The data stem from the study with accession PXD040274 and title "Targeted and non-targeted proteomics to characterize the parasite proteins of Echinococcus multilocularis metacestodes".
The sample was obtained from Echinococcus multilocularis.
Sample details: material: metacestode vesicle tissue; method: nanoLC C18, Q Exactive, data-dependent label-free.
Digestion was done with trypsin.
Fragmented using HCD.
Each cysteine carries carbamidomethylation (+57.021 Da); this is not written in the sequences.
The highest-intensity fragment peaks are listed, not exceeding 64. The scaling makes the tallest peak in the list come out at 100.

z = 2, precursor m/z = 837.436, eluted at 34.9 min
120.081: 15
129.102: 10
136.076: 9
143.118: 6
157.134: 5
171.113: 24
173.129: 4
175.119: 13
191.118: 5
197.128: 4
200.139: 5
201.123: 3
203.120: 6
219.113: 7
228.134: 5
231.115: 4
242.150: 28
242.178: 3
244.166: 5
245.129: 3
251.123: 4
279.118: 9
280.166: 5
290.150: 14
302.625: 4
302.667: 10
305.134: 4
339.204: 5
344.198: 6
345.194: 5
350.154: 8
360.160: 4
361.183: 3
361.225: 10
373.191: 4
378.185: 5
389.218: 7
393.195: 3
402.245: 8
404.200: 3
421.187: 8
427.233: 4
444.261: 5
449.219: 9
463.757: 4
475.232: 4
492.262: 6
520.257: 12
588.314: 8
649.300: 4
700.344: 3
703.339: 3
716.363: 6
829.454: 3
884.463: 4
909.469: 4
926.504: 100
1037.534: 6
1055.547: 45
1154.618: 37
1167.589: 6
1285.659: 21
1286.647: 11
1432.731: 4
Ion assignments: 120.08 -> Imm-F | 143.12 -> a2 | 171.11 -> b2 | 175.12 -> y1 | 191.12 -> internal-AF-28 | 203.12 -> internal-MV-28 | 219.11 -> internal-AF | 228.13 -> internal-AGV | 231.12 -> internal-MV | 242.15 -> b3 | 251.12 -> internal-FM-28 | 279.12 -> internal-FM | 290.15 -> internal-AAF | 339.20 -> internal-PIQ | 350.15 -> internal-AFM | 360.16 -> internal-MVE | 361.23 -> a4 | 378.19 -> internal-FMV | 389.22 -> b4 | 402.25 -> y4 | 449.22 -> internal-AFMV | 463.76 -> y9^2 | 492.26 -> a5 | 520.26 -> b5 | 588.31 -> y6 | 716.36 -> y7 | 829.45 -> y8 | 926.50 -> y9 | 1037.53 -> y10-18 | 1055.55 -> y10 | 1154.62 -> y11 | 1285.66 -> y12 | 1432.73 -> y13
Putative peptide: VAAFMVEPIQGEAGVR [confident, 99%]
Chemical formula: C74H120N20O22S
Calculated mass: 1672.8607 Da
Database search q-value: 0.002
From protein: Ornithine aminotransferase (EmuJ_001032200, U6I0U1)
Species: Echinococcus multilocularis
Measured neutral mass: 1672.857 Da